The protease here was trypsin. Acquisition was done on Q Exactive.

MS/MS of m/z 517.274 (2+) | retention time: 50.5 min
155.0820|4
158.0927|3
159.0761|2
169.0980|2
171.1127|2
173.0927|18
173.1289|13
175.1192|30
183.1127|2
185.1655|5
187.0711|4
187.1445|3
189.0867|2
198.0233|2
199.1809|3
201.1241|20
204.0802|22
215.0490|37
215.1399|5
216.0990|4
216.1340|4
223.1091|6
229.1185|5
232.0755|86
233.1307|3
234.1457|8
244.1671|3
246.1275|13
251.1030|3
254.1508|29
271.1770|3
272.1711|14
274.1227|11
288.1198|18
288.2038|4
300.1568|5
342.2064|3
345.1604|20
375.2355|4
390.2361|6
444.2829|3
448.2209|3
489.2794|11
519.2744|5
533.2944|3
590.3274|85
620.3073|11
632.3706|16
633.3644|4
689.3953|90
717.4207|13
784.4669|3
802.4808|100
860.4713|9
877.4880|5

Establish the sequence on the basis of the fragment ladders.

At charge 2+, a precursor m/z of 517.274 gives a neutral mass of 1032.533 Da.

Series: y; read from: C-terminus; start: water plus a proton (19.018):
y1 175.1192: +156.1014 = R
y2 288.2038: +113.0846 = L/I
y3 375.2355: +87.0317 = S
y4 489.2794: +114.0439 = N
y5 590.3274: +101.0480 = T
y6 689.3953: +99.0679 = V
y7 802.4808: +113.0855 = L/I
From the end of the y ladder to the whole peptide (MH+): 231.06 = a mass that would fit A + C(+57.02)

Start at 1.007 (a proton) and follow the b series from the N-terminus:
b2 232.0755: +231.0682 = a mass that would fit A + C(+57.02)
b3 345.1604: +113.0849 = L/I

These singly charged ions give only part of the sequence: (231.0682 Da)LVTNSLR. L stands for leucine or isoleucine, which have the same mass.

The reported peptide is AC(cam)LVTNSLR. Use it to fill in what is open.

231.0682 Da is AC(cam), whose residues add up to 231.068.
Calculated mass 1032.539 Da; observed 1032.533 Da.

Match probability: 99%
Peak identities:
mz,ion
802.4808,y7
689.3953,y6
232.0755,b2
590.3274,y5
175.1192,y1
204.0802,a2
201.1241,internal VT
345.1604,b3
173.1289,internal VT-CO
246.1275,internal C(cam)L-CO
489.2794,y4
274.1227,internal C(cam)L
216.0990,internal TN
375.2355,y3
288.2038,y2
784.4669,y7-H2O
158.0927,y1-NH3
271.1770,y2-NH3
183.1127,internal VT-H2O